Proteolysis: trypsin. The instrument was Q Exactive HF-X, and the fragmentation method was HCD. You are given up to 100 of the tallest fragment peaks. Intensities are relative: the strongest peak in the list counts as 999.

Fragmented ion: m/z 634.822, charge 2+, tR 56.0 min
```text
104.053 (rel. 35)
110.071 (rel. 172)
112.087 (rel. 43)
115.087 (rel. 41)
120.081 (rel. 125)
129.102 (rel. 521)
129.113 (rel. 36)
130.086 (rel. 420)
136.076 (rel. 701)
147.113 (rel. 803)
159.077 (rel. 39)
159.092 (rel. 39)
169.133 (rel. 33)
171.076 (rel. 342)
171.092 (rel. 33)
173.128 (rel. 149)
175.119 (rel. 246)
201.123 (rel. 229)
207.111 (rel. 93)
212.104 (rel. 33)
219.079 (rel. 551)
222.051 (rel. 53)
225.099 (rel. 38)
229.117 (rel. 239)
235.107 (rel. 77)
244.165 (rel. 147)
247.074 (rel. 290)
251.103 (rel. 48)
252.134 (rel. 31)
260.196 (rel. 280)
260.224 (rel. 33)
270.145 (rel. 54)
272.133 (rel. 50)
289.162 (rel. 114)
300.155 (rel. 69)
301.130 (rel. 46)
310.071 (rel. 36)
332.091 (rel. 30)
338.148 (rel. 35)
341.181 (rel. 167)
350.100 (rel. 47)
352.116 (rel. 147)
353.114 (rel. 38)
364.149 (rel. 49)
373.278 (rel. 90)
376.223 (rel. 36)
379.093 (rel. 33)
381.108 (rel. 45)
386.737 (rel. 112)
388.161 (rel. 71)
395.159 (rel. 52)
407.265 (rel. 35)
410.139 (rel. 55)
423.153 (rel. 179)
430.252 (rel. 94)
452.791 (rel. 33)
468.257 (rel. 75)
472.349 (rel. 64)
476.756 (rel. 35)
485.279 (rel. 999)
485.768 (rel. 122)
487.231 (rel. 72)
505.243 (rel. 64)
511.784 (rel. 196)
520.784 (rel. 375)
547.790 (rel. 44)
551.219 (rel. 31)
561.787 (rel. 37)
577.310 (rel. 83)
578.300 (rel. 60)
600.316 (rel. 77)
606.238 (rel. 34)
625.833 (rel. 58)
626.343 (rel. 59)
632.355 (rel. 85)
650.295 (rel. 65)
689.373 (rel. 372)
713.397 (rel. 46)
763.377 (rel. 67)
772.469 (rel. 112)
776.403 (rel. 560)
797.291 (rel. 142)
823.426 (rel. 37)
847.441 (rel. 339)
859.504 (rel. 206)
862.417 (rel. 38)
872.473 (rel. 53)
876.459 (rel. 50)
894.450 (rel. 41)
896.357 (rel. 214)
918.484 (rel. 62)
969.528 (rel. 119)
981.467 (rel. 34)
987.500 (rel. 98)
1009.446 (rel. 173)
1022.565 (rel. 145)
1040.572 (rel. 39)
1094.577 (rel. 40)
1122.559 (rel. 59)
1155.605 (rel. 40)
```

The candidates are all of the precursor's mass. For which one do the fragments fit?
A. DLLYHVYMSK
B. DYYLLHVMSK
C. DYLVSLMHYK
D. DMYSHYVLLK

D, DMYSHYVLLK.

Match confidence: 99%
Marked peaks:
* 104.053 = M immonium
* 110.071 = H immonium
* 129.102 = y(1)-H2O
* 130.086 = y(1)-NH3
* 136.076 = Y immonium
* 147.113 = y(1)
* 219.079 = a(2)
* 247.074 = b(2)
* 260.196 = y(2)
* 373.278 = y(3)
* 376.223 = int. YVL
* 386.737 = y(6)²⁺
* 388.161 = int. YSH
* 410.139 = b(3)
* 430.252 = y(7)²⁺
* 472.349 = y(4)
* 487.231 = int. SHYV
* 511.784 = y(8)²⁺
* 577.310 = y(9)²⁺
* 772.469 = y(6)
* 797.291 = b(6)
* 859.504 = y(7)
* 896.357 = b(7)
* 1009.446 = b(8)
* 1022.565 = y(8)